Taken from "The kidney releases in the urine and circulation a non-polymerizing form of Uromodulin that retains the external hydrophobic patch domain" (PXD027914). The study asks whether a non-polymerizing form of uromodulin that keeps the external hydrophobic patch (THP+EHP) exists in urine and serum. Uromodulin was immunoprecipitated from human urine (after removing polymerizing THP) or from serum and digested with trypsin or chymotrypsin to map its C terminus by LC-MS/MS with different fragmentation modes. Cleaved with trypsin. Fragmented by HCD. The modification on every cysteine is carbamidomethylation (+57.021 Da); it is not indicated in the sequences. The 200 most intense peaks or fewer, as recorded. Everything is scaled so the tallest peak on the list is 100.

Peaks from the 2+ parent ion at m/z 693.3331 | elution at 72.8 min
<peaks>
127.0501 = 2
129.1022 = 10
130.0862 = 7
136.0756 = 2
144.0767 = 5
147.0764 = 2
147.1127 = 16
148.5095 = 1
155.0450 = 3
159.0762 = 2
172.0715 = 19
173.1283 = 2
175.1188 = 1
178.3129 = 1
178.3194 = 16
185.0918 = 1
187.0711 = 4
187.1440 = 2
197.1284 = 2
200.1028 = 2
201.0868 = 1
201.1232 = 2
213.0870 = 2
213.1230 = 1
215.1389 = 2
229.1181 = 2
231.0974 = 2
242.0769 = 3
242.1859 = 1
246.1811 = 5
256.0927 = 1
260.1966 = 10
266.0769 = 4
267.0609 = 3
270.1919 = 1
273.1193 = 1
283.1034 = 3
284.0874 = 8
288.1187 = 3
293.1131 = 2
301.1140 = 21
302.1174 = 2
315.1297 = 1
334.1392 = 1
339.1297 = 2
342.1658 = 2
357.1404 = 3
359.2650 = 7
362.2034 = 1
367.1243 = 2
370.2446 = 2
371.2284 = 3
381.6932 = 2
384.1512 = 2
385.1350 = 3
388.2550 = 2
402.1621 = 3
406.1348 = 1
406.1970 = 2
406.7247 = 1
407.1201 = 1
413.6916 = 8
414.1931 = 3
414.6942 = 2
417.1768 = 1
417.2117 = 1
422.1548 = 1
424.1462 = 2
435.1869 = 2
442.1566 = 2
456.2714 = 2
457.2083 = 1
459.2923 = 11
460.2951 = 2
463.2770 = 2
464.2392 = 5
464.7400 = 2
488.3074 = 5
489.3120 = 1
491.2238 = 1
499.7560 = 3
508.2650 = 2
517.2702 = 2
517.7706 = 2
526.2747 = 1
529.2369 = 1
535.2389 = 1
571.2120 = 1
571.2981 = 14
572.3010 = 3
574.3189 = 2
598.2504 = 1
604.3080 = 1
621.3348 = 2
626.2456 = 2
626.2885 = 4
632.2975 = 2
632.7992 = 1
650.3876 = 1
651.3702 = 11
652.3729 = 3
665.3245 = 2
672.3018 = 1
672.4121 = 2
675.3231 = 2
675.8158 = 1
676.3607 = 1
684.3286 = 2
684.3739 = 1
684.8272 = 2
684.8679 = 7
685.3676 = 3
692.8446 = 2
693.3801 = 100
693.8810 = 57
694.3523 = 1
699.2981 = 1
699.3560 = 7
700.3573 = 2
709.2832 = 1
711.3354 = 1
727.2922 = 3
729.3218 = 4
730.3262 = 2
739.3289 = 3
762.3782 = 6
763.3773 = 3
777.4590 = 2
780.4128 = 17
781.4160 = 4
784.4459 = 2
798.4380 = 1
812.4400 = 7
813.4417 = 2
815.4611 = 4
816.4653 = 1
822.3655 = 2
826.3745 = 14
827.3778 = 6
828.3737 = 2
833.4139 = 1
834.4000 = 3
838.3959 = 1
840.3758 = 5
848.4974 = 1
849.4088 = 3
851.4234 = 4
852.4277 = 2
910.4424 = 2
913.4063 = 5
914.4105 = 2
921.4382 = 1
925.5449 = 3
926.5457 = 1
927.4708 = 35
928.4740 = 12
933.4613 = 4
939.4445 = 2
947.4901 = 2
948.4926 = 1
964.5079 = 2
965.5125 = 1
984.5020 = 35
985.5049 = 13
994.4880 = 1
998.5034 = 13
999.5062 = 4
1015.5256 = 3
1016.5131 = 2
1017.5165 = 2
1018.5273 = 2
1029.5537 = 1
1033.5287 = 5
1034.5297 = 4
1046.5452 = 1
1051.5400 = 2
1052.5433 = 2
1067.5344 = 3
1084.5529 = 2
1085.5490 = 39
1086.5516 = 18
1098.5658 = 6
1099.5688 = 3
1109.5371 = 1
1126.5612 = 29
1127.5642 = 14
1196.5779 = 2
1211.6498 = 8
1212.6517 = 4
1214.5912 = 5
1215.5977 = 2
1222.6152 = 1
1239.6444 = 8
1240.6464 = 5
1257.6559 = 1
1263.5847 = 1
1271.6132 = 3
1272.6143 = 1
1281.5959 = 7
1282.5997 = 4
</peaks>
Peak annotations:
147.1127 y1 +K
246.1811 y2 +V
359.2650 y3 +L
488.3074 y4 +E
651.3702 y5 +Y
780.4128 y6 +E
464.2392 y7^2+ +F
984.5020 y8 +G
1085.5490 y9 +T
1214.5912 y10 +E
1271.6132 y11 +G
172.0715 b2 +NG
301.1140 b3 +E
402.1621 b4 +T
129.1022 y1-18
130.0862 y1-17
1067.5344 y9-18
1196.5779 y10-18
155.0450 b2-17
283.1034 b3-18
284.0874 b3-17
384.1512 b4-18
385.1350 b4-17
442.1566 b5-17
144.0767 a2
273.1193 a3
684.3286 precursor-18^2+
159.0762 internal TG
187.0711 internal GE
213.0870 internal ET-18
231.0974 internal ET
288.1187 internal GET
293.1131 internal EY
334.1392 internal GFE
406.1970 internal YEL
422.1548 internal EYE
435.1869 internal ETGF
535.2389 internal EYEL
136.0756 imm Y
302.1174 b3 M+1
464.7400 y7^2+ M+1
489.3120 y4 M+1
652.3729 y5 M+1
684.8272 precursor-18^2+ M+1
781.4160 y6 M+1
985.5049 y8 M+1
1086.5516 y9 M+1
1215.5977 y10 M+1
1272.6143 y11 M+1
Best hit: NGETGFEYELVK (prob. 0.99)
Modified residues: none
Precursor mass error: +0.4 ppm
Intensity explained: 32%
Bond coverage: 11 of 11
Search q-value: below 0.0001
Precursor neutral mass: 1384.652 Da
Order taken from the database: none
Probable co-eluting peptide: RLWDQIDAQIK [z=2] - y2 260.1966, b2 270.1919, y3 388.2550, b3 456.2714, y4 459.2923, b4 571.2981, y5 574.3189, b5 699.3560, b6 812.4400, y7 815.4611, b7 927.4708, b8 998.5034, b9 1126.5612, b10 1239.6444